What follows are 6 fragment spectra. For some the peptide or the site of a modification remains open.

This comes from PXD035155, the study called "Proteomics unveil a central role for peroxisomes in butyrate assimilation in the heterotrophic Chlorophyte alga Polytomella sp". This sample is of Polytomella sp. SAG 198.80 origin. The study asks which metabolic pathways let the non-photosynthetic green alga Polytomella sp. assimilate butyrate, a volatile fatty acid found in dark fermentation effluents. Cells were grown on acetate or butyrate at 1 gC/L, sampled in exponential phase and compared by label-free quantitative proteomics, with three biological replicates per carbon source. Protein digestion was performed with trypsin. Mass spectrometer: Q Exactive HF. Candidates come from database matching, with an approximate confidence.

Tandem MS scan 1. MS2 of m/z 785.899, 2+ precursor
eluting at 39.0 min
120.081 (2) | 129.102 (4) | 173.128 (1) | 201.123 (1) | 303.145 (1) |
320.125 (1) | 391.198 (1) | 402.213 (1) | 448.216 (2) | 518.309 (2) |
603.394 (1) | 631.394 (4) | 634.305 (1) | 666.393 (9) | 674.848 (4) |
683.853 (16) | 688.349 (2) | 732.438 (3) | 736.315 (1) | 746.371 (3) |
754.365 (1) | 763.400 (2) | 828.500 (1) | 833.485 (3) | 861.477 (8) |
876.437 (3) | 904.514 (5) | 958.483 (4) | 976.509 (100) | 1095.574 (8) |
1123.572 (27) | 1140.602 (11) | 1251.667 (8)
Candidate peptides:
1. YRVVLTEDFKDW (confidence 0.99)
Modified residues: none; Molecular formula: C74H107N17O21; Theoretical neutral mass: 1569.7827 Da; Stretches of unproven order: Y1-V4
Labelled peaks: 120.081 is imm(F), 303.145 is b2-NH3, 320.125 is y2, 391.198 is int. DFK, 402.213 is b3-NH3, 448.216 is y3, 518.309 is b4, 603.394 is a5, 631.394 is b5, 674.848 is b11-H2O++, 683.853 is b11++, 732.438 is b6, 833.485 is a7, 861.477 is b7, 958.483 is b8-H2O, 976.509 is b8, 1095.574 is a9, 1123.572 is b9, 1251.667 is b10

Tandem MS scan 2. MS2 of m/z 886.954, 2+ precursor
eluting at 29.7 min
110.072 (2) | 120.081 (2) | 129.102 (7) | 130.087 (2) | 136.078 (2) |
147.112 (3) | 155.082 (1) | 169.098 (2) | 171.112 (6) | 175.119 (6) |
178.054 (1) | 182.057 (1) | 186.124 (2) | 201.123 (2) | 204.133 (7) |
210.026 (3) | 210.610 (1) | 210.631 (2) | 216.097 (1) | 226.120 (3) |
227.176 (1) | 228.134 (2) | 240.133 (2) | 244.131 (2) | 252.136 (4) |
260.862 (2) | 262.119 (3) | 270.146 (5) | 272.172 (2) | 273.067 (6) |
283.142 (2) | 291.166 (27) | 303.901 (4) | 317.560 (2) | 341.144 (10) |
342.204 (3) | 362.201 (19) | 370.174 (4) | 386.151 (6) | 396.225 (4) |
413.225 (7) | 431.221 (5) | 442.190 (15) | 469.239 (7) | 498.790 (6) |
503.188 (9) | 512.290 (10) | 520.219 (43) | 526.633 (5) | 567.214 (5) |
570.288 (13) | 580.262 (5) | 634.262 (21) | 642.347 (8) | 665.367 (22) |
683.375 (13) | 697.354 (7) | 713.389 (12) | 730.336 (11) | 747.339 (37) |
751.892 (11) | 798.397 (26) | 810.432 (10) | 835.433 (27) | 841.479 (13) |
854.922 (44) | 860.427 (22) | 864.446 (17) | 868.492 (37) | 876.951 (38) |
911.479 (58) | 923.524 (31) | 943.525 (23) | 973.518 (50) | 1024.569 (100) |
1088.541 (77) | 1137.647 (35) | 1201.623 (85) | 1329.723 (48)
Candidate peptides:
1. TPAGDKLDLILNC(+57.02)ASGK (confidence 0.90)
Modified residues: carbamidomethylation on C13; Molecular formula: C75H129N21O26S; Theoretical neutral mass: 1771.9138 Da; Stretches of unproven order: T1-A3, G4-D5, N12-C13
Labelled peaks: 129.102 is y1-H2O, 130.087 is y1-NH3, 147.112 is y1, 171.112 is a2, 186.124 is y2-H2O, 204.133 is y2, 216.097 is int. ASG, 226.120 is int. PAG, 252.136 is b3-H2O, 270.146 is b3, 291.166 is y3, 341.144 is int. PAGD, 342.204 is int. LDL, 362.201 is y4, 442.190 is b5, 469.239 is int. PAGDK, 570.288 is b6, 665.367 is b7-H2O, 683.375 is b7, 697.354 is b13-H2O++, 798.397 is b8, 911.479 is b9, 1024.569 is b10, 1137.647 is b11

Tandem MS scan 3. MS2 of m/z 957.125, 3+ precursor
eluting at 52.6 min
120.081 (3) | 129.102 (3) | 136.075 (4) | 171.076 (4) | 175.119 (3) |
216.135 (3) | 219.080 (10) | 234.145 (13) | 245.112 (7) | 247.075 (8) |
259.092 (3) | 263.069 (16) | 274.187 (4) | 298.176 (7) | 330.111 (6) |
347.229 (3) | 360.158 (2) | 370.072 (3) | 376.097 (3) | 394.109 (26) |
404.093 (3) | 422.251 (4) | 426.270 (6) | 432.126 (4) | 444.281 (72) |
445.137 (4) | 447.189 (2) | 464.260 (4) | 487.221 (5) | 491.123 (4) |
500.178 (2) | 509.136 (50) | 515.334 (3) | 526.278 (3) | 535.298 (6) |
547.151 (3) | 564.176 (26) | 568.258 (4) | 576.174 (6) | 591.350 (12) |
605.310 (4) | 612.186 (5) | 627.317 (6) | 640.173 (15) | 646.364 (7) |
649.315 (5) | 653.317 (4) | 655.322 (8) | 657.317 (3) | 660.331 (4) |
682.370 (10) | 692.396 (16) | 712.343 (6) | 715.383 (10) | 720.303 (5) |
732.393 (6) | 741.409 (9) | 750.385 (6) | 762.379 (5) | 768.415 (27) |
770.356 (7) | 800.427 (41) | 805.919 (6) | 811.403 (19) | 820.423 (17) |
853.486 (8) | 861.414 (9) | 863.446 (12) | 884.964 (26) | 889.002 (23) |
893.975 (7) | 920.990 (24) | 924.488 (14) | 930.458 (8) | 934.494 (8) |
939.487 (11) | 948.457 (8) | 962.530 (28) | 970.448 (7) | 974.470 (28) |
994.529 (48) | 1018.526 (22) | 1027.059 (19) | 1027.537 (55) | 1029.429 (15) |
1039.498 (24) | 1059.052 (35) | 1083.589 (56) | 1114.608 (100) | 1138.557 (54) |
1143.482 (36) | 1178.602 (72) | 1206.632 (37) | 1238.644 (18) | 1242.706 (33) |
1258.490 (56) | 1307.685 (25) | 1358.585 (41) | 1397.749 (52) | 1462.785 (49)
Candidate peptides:
1. DM(+15.99)MDMLEFAGLHGVKPM(+15.99)IETFPLSK (confidence 0.65)
2. DMM(+15.99)DMLEFAGLHGVKPM(+15.99)IETFPLSK (confidence 0.35)
The site of the modification is ambiguous.
Labelled peaks, assuming the first: 120.081 is imm(F), 129.102 is y1-H2O, 216.135 is y2-H2O, 234.145 is y2, 263.069 is b2, 298.176 is int. PLS, 330.111 is b3-CH4SO, 347.229 is y3, 360.158 is int. DML, 376.097 is b3-H2O, 394.109 is b3, 422.251 is int. HGVK, 426.270 is y4-H2O, 444.281 is y4, 445.137 is b4-CH4SO, 487.221 is int. PM(+15.99)IE, 491.123 is b4-H2O, 509.136 is b4, 576.174 is b5-CH4SO, 591.350 is y5, 640.173 is b5, 692.396 is y6, 800.427 is y14++, 889.002 is y17-CH4SO++, 920.990 is y17++, 962.530 is y18-CH4SO++, 994.529 is y18++, 1027.059 is y19-CH4SO++, 1059.052 is y19++, 1114.608 is y10-CH4SO, 1178.602 is y10, 1206.632 is y22-CH4SO++, 1238.644 is y22++, 1242.706 is y11-CH4SO, 1462.785 is y13

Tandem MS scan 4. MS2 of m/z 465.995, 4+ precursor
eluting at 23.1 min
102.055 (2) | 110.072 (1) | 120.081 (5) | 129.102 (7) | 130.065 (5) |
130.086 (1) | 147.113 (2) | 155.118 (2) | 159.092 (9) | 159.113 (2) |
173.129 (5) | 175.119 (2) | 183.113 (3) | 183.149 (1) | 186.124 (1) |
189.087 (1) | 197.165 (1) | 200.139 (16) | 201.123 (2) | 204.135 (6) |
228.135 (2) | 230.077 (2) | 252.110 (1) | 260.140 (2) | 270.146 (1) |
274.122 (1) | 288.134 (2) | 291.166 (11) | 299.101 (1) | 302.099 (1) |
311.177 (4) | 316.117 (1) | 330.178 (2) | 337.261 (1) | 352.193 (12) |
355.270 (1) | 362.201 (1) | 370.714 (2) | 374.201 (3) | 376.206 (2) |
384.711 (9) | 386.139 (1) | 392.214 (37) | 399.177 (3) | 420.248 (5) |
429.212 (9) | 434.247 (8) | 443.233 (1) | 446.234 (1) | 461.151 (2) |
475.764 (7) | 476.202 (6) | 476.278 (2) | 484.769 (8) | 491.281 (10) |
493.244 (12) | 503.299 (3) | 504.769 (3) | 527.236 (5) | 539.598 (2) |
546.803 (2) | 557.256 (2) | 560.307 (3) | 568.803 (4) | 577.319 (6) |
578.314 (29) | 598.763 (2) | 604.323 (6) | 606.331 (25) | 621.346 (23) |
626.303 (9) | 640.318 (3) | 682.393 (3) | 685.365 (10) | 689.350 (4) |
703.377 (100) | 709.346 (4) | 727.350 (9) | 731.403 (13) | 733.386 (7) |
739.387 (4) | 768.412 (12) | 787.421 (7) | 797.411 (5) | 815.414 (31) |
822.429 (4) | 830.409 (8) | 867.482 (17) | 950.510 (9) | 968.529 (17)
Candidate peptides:
1. KLGANHFVTWESVTSGK (confidence 0.99)
Modified residues: none; Molecular formula: C84H129N23O25; Theoretical neutral mass: 1859.9530 Da; Stretches of unproven order: K1-H6, W10-E11
Labelled peaks: 102.055 is imm(E), 110.072 is imm(H), 120.081 is imm(F), 129.102 is y1-H2O, 130.086 is y1-NH3, 147.113 is y1, 159.092 is imm(W), 186.124 is y2-H2O, 204.135 is y2, 291.166 is y3, 311.177 is b6++, 374.201 is y4-H2O, 384.711 is b7++, 392.214 is y4, 399.177 is int. NHF, 434.247 is b8++, 475.764 is b9-H2O++, 484.769 is b9++, 491.281 is y5, 560.307 is y6-H2O, 568.803 is b10-H2O++, 578.314 is y6, 604.323 is b6-NH3, 621.346 is b6, 768.412 is b7, 867.482 is b8, 968.529 is b9

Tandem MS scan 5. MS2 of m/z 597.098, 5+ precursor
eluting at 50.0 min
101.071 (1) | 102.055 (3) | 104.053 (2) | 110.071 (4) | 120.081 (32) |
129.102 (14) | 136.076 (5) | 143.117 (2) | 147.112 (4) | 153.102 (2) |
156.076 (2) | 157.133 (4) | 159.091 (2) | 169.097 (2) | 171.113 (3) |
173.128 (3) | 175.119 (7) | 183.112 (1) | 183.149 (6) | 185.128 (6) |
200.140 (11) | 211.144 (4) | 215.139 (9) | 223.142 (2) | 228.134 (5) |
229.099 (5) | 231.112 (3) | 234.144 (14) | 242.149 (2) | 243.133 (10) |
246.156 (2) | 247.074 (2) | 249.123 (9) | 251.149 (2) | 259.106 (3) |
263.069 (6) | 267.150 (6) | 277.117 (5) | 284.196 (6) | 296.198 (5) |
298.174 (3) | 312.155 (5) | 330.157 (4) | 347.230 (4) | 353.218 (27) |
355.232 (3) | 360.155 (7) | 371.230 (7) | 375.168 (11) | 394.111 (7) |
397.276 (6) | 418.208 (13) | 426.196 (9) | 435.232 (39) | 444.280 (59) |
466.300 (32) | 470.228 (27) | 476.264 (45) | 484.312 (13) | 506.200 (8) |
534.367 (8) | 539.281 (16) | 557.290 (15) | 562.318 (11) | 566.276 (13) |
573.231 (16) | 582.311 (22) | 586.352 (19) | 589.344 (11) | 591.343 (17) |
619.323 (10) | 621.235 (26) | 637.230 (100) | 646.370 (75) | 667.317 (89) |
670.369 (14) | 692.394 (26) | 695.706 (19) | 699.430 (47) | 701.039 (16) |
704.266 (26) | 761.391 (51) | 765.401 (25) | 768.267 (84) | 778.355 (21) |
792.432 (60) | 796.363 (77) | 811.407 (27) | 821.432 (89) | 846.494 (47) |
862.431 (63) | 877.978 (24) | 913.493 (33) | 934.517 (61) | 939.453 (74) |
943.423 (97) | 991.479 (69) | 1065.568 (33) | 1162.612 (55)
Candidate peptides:
1. KDMMDM(+15.99)LEFAGLHGVKPMIETFPLSK (confidence 0.50)
2. KDMM(+15.99)DMLEFAGLHGVKPMIETFPLSK (confidence 0.40)
3. KDM(+15.99)MDMLEFAGLHGVKPMIETFPLSK (confidence 0.05)
The site of the modification is ambiguous.
Labelled peaks, assuming the first: 102.055 is imm(E), 104.053 is imm(M), 110.071 is imm(H), 120.081 is imm(F), 129.102 is y1-H2O, 147.112 is y1, 234.144 is y2, 242.149 is int. AGL, 298.174 is int. PLS, 347.230 is y3, 375.168 is b3, 394.111 is int. MDM(+15.99), 444.280 is y4, 506.200 is b4, 591.343 is y5, 621.235 is b5, 692.394 is y6, 701.039 is y19+++, 704.266 is b6-CH4SO, 768.267 is b6, 792.432 is y14++, 821.432 is y7, 934.517 is y8, 1065.568 is y9, 1162.612 is y10

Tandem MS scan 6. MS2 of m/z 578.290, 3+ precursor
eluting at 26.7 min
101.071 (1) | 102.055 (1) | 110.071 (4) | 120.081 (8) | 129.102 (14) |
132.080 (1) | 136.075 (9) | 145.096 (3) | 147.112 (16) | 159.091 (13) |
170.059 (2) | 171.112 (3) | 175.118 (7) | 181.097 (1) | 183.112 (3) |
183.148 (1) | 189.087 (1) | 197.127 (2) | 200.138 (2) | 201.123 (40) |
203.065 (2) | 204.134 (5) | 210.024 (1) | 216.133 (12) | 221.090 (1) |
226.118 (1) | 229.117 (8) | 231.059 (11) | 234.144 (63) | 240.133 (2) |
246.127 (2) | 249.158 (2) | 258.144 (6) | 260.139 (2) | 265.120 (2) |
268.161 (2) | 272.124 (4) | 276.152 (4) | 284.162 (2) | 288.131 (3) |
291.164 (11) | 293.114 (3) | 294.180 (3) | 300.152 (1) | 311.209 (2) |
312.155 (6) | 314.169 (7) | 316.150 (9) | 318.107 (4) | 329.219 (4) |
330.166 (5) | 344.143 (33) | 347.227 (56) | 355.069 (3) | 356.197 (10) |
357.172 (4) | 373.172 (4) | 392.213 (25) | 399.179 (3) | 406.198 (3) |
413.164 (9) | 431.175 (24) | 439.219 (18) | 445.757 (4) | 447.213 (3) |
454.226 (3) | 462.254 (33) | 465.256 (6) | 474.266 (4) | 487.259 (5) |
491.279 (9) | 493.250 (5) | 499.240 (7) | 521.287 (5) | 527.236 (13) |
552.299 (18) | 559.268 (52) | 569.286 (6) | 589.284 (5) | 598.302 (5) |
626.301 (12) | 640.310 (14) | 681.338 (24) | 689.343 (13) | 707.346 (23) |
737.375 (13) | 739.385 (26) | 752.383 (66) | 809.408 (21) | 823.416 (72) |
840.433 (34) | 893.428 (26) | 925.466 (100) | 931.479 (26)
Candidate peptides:
1. LGANHFVTWESVTSGK (confidence 0.99)
Modified residues: none; Molecular formula: C78H117N21O24; Theoretical neutral mass: 1731.8580 Da; Stretches of unproven order: L1-G2, A3-N4, E10-S11
Labelled peaks: 102.055 is imm(E), 110.071 is imm(H), 120.081 is imm(F), 129.102 is y1-H2O, 147.112 is y1, 159.091 is imm(W), 171.112 is b2, 204.134 is y2, 291.164 is y3, 312.155 is b6-NH3++, 316.150 is int. ESV, 356.197 is b4, 392.213 is y4, 399.179 is int. NHF, 447.213 is y8++, 465.256 is a5, 491.279 is y5, 493.250 is b5, 640.310 is b6, 689.343 is y12++, 707.346 is y7, 739.385 is b7, 823.416 is b8-NH3, 840.433 is b8, 893.428 is y8